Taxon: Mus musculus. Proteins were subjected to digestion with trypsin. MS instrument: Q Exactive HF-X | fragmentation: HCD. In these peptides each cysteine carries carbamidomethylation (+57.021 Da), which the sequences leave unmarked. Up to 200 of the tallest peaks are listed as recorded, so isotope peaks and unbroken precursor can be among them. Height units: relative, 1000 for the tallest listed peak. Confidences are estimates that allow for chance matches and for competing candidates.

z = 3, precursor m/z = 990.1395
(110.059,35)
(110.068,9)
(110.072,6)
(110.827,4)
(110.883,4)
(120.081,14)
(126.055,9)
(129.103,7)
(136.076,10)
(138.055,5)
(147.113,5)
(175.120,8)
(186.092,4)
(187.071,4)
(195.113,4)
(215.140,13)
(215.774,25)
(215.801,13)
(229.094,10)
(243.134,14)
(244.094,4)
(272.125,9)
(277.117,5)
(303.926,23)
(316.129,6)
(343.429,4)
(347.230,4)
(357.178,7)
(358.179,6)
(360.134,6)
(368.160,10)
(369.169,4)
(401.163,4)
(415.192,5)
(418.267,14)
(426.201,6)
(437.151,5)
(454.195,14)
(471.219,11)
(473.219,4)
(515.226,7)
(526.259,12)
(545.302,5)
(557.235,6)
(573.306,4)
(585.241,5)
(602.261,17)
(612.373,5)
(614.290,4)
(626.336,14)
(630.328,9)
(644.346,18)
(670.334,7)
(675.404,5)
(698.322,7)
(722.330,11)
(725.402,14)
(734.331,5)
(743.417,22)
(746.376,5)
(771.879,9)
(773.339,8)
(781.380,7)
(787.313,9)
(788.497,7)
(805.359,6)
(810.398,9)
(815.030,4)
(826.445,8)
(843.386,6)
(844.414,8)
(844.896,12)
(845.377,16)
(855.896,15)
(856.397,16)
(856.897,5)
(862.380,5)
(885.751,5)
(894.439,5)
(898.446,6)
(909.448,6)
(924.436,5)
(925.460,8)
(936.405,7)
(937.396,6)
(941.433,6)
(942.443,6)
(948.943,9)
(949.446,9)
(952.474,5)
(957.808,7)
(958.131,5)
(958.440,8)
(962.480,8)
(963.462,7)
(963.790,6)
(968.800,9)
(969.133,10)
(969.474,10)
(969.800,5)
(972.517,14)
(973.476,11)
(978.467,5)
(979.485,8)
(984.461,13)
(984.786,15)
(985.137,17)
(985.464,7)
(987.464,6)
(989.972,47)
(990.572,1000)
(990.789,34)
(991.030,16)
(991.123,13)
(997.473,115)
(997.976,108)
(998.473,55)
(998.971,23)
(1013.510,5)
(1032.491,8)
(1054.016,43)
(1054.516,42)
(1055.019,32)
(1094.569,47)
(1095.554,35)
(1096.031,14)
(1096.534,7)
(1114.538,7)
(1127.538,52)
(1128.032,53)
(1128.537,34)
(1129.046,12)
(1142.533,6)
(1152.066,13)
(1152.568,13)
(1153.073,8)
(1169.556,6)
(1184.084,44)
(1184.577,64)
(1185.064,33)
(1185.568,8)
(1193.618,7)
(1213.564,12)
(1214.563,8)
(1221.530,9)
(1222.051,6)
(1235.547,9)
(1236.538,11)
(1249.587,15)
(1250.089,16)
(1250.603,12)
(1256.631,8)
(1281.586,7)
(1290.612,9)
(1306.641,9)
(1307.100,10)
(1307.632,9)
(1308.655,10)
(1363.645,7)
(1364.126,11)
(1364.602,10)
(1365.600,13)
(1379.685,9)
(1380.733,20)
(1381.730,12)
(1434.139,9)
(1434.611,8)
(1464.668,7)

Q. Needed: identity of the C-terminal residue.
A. Arginine [R].

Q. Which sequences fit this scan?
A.
1) LENNMLM[Oxidation]LPSVRPEDAGTYVCTATNR: 0.99

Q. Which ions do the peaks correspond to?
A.
mz,ion
997.473,y18²⁺
997.976,y18²⁺ isotope
1184.577,y21²⁺ isotope
998.473,y18²⁺ 2nd isotope
1128.032,y20²⁺ isotope
1127.538,y20²⁺
1184.084,y21²⁺
1054.016,y19²⁺
1054.516,y19²⁺ isotope
1095.554,b10-CH4SO
1128.537,y20²⁺ 2nd isotope
1055.019,y19²⁺ 2nd isotope
998.971,y18²⁺ 3rd isotope
602.261,b5
856.397,y15²⁺ isotope
1250.089,y22²⁺ isotope
1249.587,y22²⁺
855.896,y15²⁺
243.134,b2
454.195,b4-NH3
215.140,a2
984.461,y8
1213.564,y11
1129.046,y20²⁺ 3rd isotope
722.330,y6
471.219,b4
136.076,immonium Y
969.133,prec-CH4SO³⁺ isotope
969.474,prec-CH4SO³⁺ 2nd isotope
949.446,y17²⁺ isotope
968.800,prec-CH4SO³⁺
1306.641,y23²⁺
948.943,y17²⁺
175.120,y1
1214.563,y11 isotope
958.440,b8-NH3
698.322,b6-NH3
357.178,b3
1363.645,y24²⁺
1281.586,b23-NH3²⁺
985.464,y8 isotope
360.134,internal-NNM
1142.533,y10
358.179,internal-M[Oxidation]LP
862.380,b7
969.800,prec-CH4SO³⁺ 3rd isotope
585.241,b5-NH3
856.897,y15²⁺ 2nd isotope
244.094,internal-DAG
473.219,internal-NNML

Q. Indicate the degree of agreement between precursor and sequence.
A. Against the calculated m/z of 990.1369, the error is +2.6 ppm.